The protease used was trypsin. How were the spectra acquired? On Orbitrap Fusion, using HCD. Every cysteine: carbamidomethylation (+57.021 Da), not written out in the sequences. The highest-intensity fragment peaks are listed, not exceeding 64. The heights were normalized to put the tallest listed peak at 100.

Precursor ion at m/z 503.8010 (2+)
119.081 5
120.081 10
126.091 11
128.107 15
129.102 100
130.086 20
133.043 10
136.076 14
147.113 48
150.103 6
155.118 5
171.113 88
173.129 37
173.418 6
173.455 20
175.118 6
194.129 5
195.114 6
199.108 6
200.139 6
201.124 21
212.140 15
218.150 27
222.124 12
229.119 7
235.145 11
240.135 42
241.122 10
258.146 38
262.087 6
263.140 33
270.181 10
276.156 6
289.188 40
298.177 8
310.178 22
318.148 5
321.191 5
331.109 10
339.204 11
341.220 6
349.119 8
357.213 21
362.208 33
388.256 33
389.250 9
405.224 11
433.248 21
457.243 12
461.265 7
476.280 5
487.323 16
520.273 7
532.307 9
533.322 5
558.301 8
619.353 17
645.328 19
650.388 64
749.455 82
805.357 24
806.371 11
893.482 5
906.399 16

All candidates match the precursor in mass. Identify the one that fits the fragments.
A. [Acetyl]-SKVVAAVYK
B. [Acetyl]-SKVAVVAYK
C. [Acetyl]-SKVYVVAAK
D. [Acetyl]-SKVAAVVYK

C fits best. Count the b and y ions that match: 6 for A, 6 for B, 11 for C and 6 for D.

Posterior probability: 99%
Interpreted peaks:
147.113: y1
218.150: y2
289.188: y3
388.256: y4
487.323: y5
650.388: y6
749.455: y7
258.146: b2
357.213: b3
520.273: b4
310.178: b5(2+)
129.102: y1-H2O
130.086: y1-NH3
200.139: y2-H2O
201.124: y2-NH3
240.135: b2-H2O
339.204: b3-H2O
171.113: int(VA)
235.145: int(VY-CO)
263.140: int(VY)
270.181: int(VVA)
341.220: int(VVAA)
362.208: int(VYV)
433.248: int(YVVA)
136.076: imm Y